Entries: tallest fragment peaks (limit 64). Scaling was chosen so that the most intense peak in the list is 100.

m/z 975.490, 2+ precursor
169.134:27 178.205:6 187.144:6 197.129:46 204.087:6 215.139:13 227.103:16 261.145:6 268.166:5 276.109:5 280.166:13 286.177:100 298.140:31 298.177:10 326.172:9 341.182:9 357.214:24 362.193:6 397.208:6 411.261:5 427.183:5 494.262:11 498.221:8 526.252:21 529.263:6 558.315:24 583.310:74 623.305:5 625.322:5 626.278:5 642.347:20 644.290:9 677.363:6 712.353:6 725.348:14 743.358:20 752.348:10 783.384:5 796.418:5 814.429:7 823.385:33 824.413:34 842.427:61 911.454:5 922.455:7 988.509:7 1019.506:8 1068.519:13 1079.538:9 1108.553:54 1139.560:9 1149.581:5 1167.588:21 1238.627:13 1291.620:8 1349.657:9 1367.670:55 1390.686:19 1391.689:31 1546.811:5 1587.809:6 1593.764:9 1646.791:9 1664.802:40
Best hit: EAKEADVVPEVAEPEAPVA (0.99)
Modifications: none
Intensity explained: 72%
Backbone bonds with an ion: 10 of 18
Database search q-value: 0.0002
Protein's organism: Physcomitrium patens
Precursor neutral mass: 1948.965 Da
What each peak is: 169.13 is int. VP-CO; 197.13 is int. VP; 227.10 is int. PE; 268.17 is y3-H2O; 286.18 is y3; 298.14 is int. AEP; 326.17 is int. VPE; 357.21 is y4; 397.21 is int. PEVA; 427.18 is int. AEPE; 494.26 is int. PEAPV; 526.25 is b10-NH3++; 529.26 is b5; 583.31 is y6; 623.31 is int. PEVAEP; 626.28 is b6-H2O; 644.29 is b6; 712.35 is y7; 725.35 is b7-H2O; 743.36 is b7; 783.38 is y8; 814.43 is a8; 824.41 is b8-H2O; 842.43 is b8; 922.46 is b9-NH3; 1068.52 is b10; 1108.55 is y11; 1149.58 is b11-H2O; 1167.59 is b11; 1238.63 is b12; 1349.66 is b13-H2O; 1367.67 is b13; 1593.76 is b15; 1646.79 is b16-H2O; 1664.80 is b16

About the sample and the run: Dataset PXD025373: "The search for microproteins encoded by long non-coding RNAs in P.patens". Organism(s): Physcomitrium patens. Peptidomic mass spectrometry of the moss Physcomitrella patens was used to validate translation of small open reading frames predicted in long non-coding RNAs. The sample: material: gametophore; extract: endogenous peptides. Protease: none. How were the spectra acquired? On Q Exactive HF, using HCD.